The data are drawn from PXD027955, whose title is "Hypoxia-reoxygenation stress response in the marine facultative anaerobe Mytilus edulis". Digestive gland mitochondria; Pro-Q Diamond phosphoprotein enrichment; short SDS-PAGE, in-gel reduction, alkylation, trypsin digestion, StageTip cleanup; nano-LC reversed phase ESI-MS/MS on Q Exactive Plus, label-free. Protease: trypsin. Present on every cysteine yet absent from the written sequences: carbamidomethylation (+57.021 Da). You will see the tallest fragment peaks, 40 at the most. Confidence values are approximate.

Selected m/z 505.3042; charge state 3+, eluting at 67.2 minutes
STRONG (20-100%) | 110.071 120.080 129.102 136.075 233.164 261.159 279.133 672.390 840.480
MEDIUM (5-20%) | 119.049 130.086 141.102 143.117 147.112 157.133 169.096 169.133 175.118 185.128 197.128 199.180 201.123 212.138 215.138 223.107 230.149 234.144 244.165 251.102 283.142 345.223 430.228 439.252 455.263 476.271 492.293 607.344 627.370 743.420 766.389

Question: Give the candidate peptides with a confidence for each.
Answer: IFLATKPAPVLESK (secure, 99%)

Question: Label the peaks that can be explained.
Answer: 147.11 y1 | 234.14 y2 | 476.27 y4 | 672.39 y6 | 743.42 y7 | 840.48 y8 | 627.37 y12(2+) | 261.16 b2 | 129.10 y1-H2O | 130.09 y1-NH3 | 233.16 a2 | 141.10 PA-CO internal | 157.13 LA-CO internal | 169.10 PA internal | 169.13 PV-CO internal | 185.13 LA internal | 197.13 PV internal | 212.14 TK-H2O internal | 230.15 TK internal | 439.25 PVLE internal | 607.34 PAPVLE internal | 120.08 imm. F